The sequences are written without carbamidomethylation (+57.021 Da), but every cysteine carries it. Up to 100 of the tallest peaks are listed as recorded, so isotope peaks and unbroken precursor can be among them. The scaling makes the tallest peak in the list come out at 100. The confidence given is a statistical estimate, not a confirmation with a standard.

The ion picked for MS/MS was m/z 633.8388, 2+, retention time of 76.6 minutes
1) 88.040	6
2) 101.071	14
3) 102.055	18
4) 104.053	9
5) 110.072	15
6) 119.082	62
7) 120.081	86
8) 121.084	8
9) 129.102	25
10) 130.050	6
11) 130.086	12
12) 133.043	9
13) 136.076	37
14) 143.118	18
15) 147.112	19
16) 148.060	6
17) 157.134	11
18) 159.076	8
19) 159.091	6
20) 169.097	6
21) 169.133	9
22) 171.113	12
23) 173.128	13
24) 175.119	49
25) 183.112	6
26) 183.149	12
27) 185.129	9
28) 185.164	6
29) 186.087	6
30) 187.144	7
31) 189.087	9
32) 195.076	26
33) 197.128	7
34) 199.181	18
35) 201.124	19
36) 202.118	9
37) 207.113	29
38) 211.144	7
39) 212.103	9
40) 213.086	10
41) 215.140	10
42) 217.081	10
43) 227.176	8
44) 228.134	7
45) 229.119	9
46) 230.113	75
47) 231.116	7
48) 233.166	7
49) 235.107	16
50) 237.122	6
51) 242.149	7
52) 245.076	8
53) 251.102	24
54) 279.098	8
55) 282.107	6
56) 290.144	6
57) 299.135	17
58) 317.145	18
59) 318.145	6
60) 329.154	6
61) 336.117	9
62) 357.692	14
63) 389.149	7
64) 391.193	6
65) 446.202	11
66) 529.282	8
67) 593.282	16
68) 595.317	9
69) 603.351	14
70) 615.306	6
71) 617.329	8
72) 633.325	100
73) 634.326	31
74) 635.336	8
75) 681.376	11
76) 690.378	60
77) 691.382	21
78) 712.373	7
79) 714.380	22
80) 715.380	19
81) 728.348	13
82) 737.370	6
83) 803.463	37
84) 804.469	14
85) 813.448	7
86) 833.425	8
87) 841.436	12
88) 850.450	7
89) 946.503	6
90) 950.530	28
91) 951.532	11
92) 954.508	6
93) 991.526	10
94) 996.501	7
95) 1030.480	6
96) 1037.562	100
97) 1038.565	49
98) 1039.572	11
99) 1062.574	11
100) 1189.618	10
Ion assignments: 175.119 [y1] | 290.144 [y2] | 603.351 [y5] | 690.378 [y6] | 803.463 [y7] | 950.530 [y8] | 1037.562 [y9] | 230.113 [b2] | 317.145 [b3] | 212.103 [b2-H2O] | 213.086 [b2-NH3] | 299.135 [b3-H2O] | 446.202 [b4-H2O] | 202.118 [a2] | 88.040 [imm. D] | 101.071 [imm. Q] | 120.081 [imm. F] | 121.084 [imm. F M+1] | 231.116 [b2 M+1] | 691.382 [y6 M+1] | 804.469 [y7 M+1] | 951.532 [y8 M+1] | 1038.565 [y9 M+1] | 1039.572 [y9 M+2]
Possible identities: {"TQSFISTLVDR": "99%"}
Modifications: none
Formula: C55H91N15O19
Calculated monoisotopic mass: 1265.6616 Da
Explained intensity: 40%
Backbone bonds with an ion: 7 of 10
From protein: Uncharacterized protein (GL50803_008058, A8B6M6)
Taxon: Giardia intestinalis

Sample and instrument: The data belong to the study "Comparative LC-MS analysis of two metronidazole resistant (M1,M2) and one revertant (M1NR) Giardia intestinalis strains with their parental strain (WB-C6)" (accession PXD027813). The specimen is from Giardia lamblia ATCC 50803. Sample conditions: material: trophozoite cells; medium: TYI-S-33; strain: WB-C6; genotype: parental, metronidazole sensitive. Peptides were produced with trypsin as the protease. Recorded with HCD fragmentation (instrument: Q Exactive Plus).